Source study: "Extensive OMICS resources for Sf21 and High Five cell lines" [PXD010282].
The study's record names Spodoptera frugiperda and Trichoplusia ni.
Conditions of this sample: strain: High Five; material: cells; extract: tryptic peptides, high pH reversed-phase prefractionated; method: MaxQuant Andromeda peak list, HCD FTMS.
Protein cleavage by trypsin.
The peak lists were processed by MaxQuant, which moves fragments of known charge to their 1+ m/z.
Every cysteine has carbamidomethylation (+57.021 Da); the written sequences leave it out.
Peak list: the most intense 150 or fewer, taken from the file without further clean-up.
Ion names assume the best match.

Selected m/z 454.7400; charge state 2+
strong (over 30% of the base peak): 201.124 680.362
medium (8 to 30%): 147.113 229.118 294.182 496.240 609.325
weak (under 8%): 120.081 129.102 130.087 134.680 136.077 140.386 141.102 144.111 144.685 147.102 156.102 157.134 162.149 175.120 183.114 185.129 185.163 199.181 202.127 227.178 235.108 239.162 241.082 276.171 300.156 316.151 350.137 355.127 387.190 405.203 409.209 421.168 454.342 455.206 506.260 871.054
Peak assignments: 147.113 y1, 294.182 y2, 409.209 y3, 496.240 y4, 609.325 y5, 680.362 y6, 229.118 b2, 300.156 b3, 129.102 y1-H2O, 130.087 y1-NH3, 276.171 y2-H2O, 201.124 a2, 157.134 internal IA-CO, 185.129 internal IA, 316.151 internal LSD, 350.137 internal SDF, 387.190 internal ALSD, 120.081 immonium F, 202.127 a2 iso1
First choice: DIALSDFK
How sure: 0.99
Alternatives: none found
Elemental formula: C41H65N9O14 | Calculated mass: 907.4651 Da | Mass error: +0.4 ppm | Share of listed intensity explained: 89% | Cleavages seen: 6 of 7 | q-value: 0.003 | Species: Trichoplusia ni | Measured neutral mass: 907.465 Da